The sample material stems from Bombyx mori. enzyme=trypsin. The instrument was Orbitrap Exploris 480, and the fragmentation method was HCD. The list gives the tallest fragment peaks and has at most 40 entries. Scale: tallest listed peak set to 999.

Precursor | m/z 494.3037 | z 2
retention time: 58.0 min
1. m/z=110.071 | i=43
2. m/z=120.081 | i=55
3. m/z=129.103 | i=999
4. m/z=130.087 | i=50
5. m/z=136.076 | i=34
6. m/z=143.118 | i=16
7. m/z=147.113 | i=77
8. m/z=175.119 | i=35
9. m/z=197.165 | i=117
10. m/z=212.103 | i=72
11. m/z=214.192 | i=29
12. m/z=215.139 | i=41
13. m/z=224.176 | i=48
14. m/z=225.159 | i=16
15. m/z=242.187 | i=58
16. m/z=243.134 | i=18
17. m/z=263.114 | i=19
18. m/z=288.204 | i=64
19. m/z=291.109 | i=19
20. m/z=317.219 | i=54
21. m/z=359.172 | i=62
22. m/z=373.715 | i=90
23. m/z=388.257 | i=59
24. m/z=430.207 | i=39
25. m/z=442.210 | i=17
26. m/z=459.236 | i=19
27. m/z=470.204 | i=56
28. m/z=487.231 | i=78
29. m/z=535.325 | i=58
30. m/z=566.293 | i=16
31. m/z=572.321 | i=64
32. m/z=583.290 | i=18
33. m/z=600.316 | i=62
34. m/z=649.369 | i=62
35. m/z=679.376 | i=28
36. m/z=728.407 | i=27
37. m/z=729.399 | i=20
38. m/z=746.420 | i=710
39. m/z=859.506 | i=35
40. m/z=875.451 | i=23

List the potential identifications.
KIPNFAGIK
Chance of being right: 0.99

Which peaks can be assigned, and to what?
120.081 F immonium
129.103 y1-H2O
130.087 y1-NH3
147.113 y1
212.103 int. PN
214.192 a2
224.176 b2-H2O
225.159 b2-NH3
242.187 b2
317.219 y3
359.172 int. PNF
373.715 y7++
388.257 y4
430.207 int. PNFA
487.231 int. PNFAG
535.325 y5
600.316 int. PNFAGI
649.369 y6
728.407 b7
729.399 y7-NH3
746.420 y7
859.506 y8

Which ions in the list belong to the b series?
b2 and b7.

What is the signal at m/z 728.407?
The identity of the m/z 728.407 peak is b7: the first 7 residues (KIPNFAG), charge 1+.

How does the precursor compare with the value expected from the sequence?
The m/z should be 494.3029 in theory, so the error is +1.6 ppm.